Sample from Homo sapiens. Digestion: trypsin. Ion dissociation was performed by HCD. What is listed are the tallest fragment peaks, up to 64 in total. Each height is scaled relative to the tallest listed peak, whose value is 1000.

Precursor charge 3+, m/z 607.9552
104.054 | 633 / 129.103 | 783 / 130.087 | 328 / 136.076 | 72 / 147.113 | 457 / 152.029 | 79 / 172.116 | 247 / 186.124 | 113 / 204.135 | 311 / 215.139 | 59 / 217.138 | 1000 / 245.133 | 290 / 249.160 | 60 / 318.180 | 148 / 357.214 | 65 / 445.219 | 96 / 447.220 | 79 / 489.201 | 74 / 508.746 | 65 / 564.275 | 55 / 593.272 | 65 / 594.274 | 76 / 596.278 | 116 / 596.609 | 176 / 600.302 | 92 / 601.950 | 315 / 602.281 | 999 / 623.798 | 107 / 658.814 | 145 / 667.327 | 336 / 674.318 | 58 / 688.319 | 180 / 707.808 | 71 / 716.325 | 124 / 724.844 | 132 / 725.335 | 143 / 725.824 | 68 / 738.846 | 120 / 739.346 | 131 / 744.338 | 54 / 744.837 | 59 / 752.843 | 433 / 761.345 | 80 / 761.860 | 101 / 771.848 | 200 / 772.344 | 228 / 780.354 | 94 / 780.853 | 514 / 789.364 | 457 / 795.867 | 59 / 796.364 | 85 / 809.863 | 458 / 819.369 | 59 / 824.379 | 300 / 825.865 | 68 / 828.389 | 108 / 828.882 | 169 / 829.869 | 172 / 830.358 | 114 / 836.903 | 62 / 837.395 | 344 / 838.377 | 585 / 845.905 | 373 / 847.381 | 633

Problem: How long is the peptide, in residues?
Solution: 15 residues long.

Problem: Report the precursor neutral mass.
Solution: Mass (neutral) 1820.844 Da, computed as (m/z − 1.00728) × 3.

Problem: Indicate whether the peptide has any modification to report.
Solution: No modification to report.

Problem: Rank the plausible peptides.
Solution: MLEDSQRRTEEENGK
Confidence in the match: 0.99
Also possible: -

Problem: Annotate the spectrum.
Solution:
M immonium: 104.054
y1-18: 129.103
y1-17: 130.087
y1: 147.113
y2-18: 186.124
y2: 204.135
a2: 217.138
b2: 245.133
y3: 318.180
y4: 447.220
b4: 489.201
y14^3+: 564.275
parent-18^3+: 601.950
parent-17^3+: 602.281
b10^2+: 623.798
y11-17^2+: 658.814
y11^2+: 667.327
b11^2+: 688.319
y12-17^2+: 716.325
y12^2+: 724.844
b12^2+: 752.843
y13-18^2+: 780.354
y13-17^2+: 780.853
y13^2+: 789.364
b13^2+: 809.863
b14-17^2+: 829.869
y14-18^2+: 836.903
y14-17^2+: 837.395
b14^2+: 838.377
y14^2+: 845.905